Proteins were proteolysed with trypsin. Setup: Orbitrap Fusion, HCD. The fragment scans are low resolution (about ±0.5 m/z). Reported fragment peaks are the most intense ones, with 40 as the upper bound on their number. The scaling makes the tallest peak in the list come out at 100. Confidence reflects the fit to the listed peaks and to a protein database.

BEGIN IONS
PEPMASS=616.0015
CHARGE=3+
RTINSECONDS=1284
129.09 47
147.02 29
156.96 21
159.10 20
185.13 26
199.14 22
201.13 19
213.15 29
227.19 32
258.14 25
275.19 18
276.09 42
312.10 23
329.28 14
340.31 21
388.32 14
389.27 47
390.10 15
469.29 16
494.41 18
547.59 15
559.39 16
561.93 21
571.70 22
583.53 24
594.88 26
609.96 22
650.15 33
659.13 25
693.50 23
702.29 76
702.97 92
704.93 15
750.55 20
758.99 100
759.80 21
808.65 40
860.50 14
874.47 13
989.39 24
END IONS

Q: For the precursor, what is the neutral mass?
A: With 1.00728 as the proton mass, (m/z − 1.00728) × 3 = 1844.983 Da.

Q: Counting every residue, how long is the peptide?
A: Residue count: 17.

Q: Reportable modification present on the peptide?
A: No, none to report.

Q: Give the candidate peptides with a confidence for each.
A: ETVLSQAKEGELSQAKK
Reliability: 99%

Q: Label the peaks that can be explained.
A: y1-H2O+ 129.09, y1+ 147.02, b2-H2O+ 213.15, y2-NH3+ 258.14, y2+ 275.19, b3-H2O+ 312.10, y10++ 559.39, y11++ 594.88, p-H2O+++ 609.96, y12++ 659.13, y13-H2O++ 693.50, y13++ 702.29, y14++ 758.99, y15++ 808.65, y8+ 860.50, y9+ 989.39

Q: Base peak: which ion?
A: Ion y14++ is the peak at m/z 758.99: the last 14 residues (LSQAKEGELSQAKK), charge 2+.